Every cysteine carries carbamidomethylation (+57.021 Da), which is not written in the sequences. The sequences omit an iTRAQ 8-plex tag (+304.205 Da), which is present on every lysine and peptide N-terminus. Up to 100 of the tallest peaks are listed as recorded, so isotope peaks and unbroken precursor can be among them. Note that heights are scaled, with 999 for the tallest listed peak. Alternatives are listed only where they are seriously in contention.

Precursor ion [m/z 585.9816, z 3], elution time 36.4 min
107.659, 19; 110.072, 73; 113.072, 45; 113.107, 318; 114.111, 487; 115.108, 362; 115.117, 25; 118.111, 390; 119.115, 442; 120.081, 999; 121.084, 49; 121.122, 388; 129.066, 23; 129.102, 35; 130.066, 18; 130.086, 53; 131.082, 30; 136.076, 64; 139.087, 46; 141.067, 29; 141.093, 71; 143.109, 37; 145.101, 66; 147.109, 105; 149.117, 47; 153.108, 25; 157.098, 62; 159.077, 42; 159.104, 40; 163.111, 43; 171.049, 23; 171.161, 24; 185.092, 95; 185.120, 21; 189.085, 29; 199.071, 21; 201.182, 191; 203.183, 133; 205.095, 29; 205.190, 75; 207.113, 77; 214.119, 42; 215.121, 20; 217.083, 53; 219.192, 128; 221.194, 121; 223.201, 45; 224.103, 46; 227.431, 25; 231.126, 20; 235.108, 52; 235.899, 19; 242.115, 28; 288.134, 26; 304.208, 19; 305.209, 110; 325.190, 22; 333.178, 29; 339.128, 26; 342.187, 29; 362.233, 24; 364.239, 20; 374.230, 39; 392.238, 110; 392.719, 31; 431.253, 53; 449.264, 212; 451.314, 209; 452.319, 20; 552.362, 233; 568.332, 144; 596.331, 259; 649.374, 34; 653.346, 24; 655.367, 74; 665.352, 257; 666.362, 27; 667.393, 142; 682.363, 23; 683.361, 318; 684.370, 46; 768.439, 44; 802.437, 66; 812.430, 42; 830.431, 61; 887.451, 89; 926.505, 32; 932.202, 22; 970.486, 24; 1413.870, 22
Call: SGFSFGTTDTK
Estimated confidence: secure, 99%
Mods: only the fixed ones
Error: -4.0 ppm
Intensity explained: 61%
Cleavages seen: 10 of 10
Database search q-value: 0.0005
Neutral mass: 1754.923 Da
Fragment assignments: 113.107 = tag reporter, 114.111 = tag reporter, 115.108 = tag reporter, 115.117 = tag reporter, 118.111 = tag reporter, 119.115 = tag reporter, 121.122 = tag reporter, 131.082 = int GT-CO, 141.067 = int GT-H2O, 159.077 = int GT, 189.085 = int TD-CO, 199.071 = int TD-H2O, 205.095 = int GF, 207.113 = int FS-CO, 217.083 = int TD, 235.108 = int FS, 305.209 = intact tag, 325.190 = y(3)-H2O++, 392.238 = b(1)+, 431.253 = b(2)-H2O+, 449.264 = b(2)+, 451.314 = y(1)+, 452.319 = y(1)+ 13C, 552.362 = y(2)+, 568.332 = a(3)+, 596.331 = b(3)+, 649.374 = y(3)-H2O+, 655.367 = a(4)+, 665.352 = b(4)-H2O+, 667.393 = y(3)+, 683.361 = b(4)+, 684.370 = b(4)+ 13C, 768.439 = y(4)+, 802.437 = a(5)+, 830.431 = b(5)+, 887.451 = b(6)+, 926.505 = y(6)+, 970.486 = b(7)-H2O+

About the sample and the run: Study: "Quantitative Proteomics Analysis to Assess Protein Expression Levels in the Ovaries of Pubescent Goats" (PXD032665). The sample was prepared from Capra hircus. Recorded for this sample: strain: Anhui white goat; material: ovary; itraq mix: prepubertal and pubertal ovaries. Protease used: trypsin. Analysis was carried out on Q Exactive HF.